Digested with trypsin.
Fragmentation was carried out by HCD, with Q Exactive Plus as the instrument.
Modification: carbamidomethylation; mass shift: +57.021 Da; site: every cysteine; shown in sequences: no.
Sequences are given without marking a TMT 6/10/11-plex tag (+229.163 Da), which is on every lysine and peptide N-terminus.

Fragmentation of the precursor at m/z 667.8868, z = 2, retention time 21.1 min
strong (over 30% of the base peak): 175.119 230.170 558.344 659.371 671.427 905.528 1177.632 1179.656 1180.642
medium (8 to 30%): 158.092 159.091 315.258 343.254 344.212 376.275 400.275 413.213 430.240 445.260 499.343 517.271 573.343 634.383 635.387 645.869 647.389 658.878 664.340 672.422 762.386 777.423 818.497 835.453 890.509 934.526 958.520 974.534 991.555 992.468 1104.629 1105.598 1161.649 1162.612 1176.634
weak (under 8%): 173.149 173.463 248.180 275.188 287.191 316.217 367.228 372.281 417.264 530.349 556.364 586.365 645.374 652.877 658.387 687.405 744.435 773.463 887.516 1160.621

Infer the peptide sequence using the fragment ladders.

The precursor appears at m/z 667.8868 with charge 2+; its neutral mass is 1333.759 Da.

y-ion ladder, read starting at the C-terminus, from H2O plus a proton (19.018):
y1 175.119: +156.101 = R
y(n) 430.240: +255.121 = residues not identified by this step
y(n) 517.271: +87.031 = S
y(n) 664.340: +147.069 = F
y(n) 777.423: +113.083 = L/I
y(n) 890.509: +113.086 = L/I
y(n) 991.555: +101.046 = T
Remaining mass between the last y ion and MH+: 343.21 = N with the terminal +229.16

The b series goes from the N-terminus, and its starting value is a proton (1.007):
b1 344.212: +343.205 = N with the terminal +229.16
b2 445.260: +101.048 = T
b3 558.344: +113.084 = L/I
b4 671.427: +113.083 = L/I
b5 818.497: +147.070 = F
b6 905.528: +87.031 = S

Partial sequence: NTLLFS[gap 255.121]R. L = Leu or Ile.

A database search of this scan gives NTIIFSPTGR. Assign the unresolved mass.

255.121 Da is PTG, whose residues add up to 255.122.
Whole peptide: calculated 1333.756 Da, measured 1333.759.

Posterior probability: 0.99
Annotation: 158.092: y(1)-NH3, 175.119: y(1), 230.170: whole tag, 316.217: a(1), 344.212: b(1), 413.213: y(4)-NH3, 417.264: a(2), 430.240: y(4), 445.260: b(2), 517.271: y(5), 530.349: a(3), 558.344: b(3), 658.878: precursor-H2O(2+), 659.371: precursor-NH3(2+), 664.340: y(6), 671.427: b(4), 777.423: y(7), 818.497: b(5), 887.516: b(6)-H2O, 890.509: y(8), 905.528: b(6), 974.534: y(9)-NH3, 991.555: y(9)
Another precursor seems to contribute: GLVGMGVDK (2+, m/z 667.40): 376.275: y(1), 400.275: b(2), 499.343: b(3), 556.364: b(4), 647.389: y(4), 687.405: b(5), 835.453: y(6), 934.526: y(7), 958.520: b(8)